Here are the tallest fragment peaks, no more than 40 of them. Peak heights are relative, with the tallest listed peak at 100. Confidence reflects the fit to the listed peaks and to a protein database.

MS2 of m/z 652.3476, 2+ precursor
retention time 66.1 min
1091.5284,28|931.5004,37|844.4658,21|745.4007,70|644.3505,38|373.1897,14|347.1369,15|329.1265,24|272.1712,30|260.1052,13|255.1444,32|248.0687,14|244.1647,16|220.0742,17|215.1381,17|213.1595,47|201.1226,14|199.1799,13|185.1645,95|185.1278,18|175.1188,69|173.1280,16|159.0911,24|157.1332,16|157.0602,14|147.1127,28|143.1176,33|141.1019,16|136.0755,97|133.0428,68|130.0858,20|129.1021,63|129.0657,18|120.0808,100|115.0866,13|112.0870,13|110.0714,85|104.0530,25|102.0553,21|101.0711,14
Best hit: LVC(+57.02)SVTGMALPR
Certainty: near certain
Modified residues: carbamidomethylation on C3
Molecular formula: C55H98N16O16S2
Calculated monoisotopic mass: 1302.6788 Da
Precursor error: +1.4 ppm
Matched intensity: 48%
Protein's organism: Homo sapiens
Stretches of unproven order: L1-V2, G7-L10
Peak assignments: M immonium = 104.0530, R-NH3 immonium = 112.0870, C(cam) immonium = 133.0428, y1 = 175.1188, a2 = 185.1645, b2 = 213.1595, y2-NH3 = 255.1444, internal GMA = 260.1052, y2 = 272.1712, internal VC(+57.02)S-H2O = 329.1265, internal VC(+57.02)S = 347.1369, b3 = 373.1897, y6 = 644.3505, y7 = 745.4007, y8 = 844.4658, y9 = 931.5004, y10 = 1091.5284

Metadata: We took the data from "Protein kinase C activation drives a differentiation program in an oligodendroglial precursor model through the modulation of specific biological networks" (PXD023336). The sample derives from Homo sapiens. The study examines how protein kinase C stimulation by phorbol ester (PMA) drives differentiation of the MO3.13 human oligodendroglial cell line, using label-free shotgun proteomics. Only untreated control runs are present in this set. Sample details: strain: MO3.13 oligodendroglial cell line; material: cells; treatment: untreated control; medium: DMEM high glucose with 10% FBS. Proteolysis was carried out with trypsin. The measurements used Q Exactive as the mass spectrometer and HCD for fragmentation.